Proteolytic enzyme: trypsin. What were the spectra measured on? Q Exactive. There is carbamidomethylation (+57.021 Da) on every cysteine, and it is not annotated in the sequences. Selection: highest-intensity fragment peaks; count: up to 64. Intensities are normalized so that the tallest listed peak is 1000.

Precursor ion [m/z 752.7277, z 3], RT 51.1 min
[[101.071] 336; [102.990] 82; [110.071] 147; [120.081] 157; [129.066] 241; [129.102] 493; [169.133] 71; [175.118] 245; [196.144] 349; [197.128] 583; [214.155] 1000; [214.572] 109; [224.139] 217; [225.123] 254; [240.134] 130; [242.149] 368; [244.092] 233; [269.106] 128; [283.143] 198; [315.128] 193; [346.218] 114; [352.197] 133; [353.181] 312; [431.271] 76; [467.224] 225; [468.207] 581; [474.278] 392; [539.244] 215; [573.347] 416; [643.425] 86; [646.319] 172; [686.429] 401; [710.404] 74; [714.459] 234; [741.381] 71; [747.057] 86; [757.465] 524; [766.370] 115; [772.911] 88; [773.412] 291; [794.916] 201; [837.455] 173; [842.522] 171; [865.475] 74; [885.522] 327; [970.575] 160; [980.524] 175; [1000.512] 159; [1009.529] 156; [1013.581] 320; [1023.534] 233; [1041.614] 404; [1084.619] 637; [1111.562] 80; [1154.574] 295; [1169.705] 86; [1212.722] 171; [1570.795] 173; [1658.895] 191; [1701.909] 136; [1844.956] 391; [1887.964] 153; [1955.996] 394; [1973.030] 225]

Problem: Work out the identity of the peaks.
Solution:
- 101.07: a1
- 175.12: y1
- 214.16: a2
- 224.14: b2-H2O
- 225.12: b2-NH3
- 242.15: b2
- 244.09: int. QD
- 315.13: int. QDA
- 346.22: y2
- 352.20: b3-H2O
- 353.18: b3-NH3
- 467.22: b4-H2O
- 468.21: b4-NH3
- 474.28: y3
- 539.24: b5-NH3
- 573.35: y4
- 686.43: y5
- 747.06: parent-NH3^3
- 757.47: y6
- 766.37: b7-H2O
- 885.52: y7
- 1013.58: y8
- 1084.62: y9
- 1212.72: y10
- 1570.80: y13-NH3

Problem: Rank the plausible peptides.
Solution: QIQDAIDMEKAQQALVQK[+43.0058]R (very likely, 90%)

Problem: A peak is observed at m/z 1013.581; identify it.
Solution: Peak m/z 1013.581 -> y8: the last 8 residues (QQALVQKR), charge 1+.

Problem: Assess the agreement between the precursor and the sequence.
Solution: Theoretical m/z 752.7303; mass error -3.5 ppm.

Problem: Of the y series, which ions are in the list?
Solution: y1, y2, y3, y4, y5, y6, y7, y8, y9 and y10.